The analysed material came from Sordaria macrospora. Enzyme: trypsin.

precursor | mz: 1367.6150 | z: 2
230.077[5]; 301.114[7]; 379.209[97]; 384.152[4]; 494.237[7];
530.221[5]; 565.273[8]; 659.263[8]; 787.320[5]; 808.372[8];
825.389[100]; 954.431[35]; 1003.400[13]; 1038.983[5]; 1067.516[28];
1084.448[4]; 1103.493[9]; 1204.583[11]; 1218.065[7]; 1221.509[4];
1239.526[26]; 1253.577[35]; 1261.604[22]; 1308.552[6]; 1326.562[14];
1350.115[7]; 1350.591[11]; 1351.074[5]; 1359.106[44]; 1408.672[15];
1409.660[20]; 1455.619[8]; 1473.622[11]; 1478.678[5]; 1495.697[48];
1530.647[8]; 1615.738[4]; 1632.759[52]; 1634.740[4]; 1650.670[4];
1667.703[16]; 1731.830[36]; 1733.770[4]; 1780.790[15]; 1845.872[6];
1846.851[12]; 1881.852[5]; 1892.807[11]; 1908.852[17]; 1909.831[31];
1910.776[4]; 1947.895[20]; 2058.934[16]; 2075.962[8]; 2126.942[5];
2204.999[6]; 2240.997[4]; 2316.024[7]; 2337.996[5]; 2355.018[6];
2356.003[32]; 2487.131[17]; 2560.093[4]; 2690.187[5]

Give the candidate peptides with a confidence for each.
NDATQEQTDVHSFGHLEPYADGFR
Match confidence: near certain, 99%
Alternatives: -

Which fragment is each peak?
230.08: b2
301.11: b3
379.21: y3
384.15: b4-H2O
494.24: y4
530.22: b5
565.27: y5
659.26: b6
787.32: b7
825.39: y7
954.43: y8
1003.40: b9
1067.52: y9
1084.45: b10-H2O
1204.58: y10
1221.51: b11-H2O
1239.53: b11
1261.60: y11
1308.55: b12-H2O
1326.56: b12
1359.11: prec-NH3++
1408.67: y12
1455.62: b13-H2O
1473.62: b13
1478.68: y13-NH3
1495.70: y13
1530.65: b14
1615.74: y14-NH3
1632.76: y14
1650.67: b15-NH3
1667.70: b15
1731.83: y15
1780.79: b16
1846.85: y16
1892.81: b17-NH3
1909.83: b17
1947.90: y17
2058.93: y18-NH3
2075.96: y18
2205.00: y19
2241.00: b20
2316.02: y20-NH3
2338.00: b21-H2O
2356.00: b21
2487.13: y22-H2O
2560.09: b23

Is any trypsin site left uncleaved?
None present.

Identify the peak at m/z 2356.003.
The ion at m/z 2356.003 is b21, corresponding to the first 21 residues (NDATQEQTDVHSFGHLEPYAD), charge 1+.